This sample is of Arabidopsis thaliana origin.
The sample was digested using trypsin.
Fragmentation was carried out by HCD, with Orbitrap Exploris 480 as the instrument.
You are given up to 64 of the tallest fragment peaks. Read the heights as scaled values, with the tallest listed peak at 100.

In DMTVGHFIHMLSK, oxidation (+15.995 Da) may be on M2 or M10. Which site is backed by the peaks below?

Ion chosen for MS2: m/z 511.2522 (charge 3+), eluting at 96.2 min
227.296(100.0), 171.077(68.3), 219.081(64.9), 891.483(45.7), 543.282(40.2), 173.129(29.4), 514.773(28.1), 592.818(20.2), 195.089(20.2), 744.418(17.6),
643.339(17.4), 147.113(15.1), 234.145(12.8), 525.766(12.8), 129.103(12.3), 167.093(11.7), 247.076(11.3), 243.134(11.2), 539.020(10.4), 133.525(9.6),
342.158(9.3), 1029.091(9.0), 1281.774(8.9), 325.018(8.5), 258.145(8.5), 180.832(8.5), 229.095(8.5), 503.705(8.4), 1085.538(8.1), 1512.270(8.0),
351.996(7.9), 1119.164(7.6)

For y8^2+ at 514.773, y9^2+ at 543.282 and y7 at 891.483, M10 gives a match and placement on M2 gives none. It is on M10, making the peptide DMTVGHFIHM[Oxidation]LSK.

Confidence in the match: secure, 99%
Explained peaks: 219.081 a2 | 891.483 y7 | 543.282 y9^2+ | 514.773 y8^2+ | 592.818 y10^2+ | 195.089 internal GH | 744.418 y6 | 643.339 y11^2+ | 147.113 y1 | 234.145 y2 | 129.103 y1-18 | 167.093 internal GH-28 | 247.076 b2 | 342.158 internal GHF | 258.145 internal TVG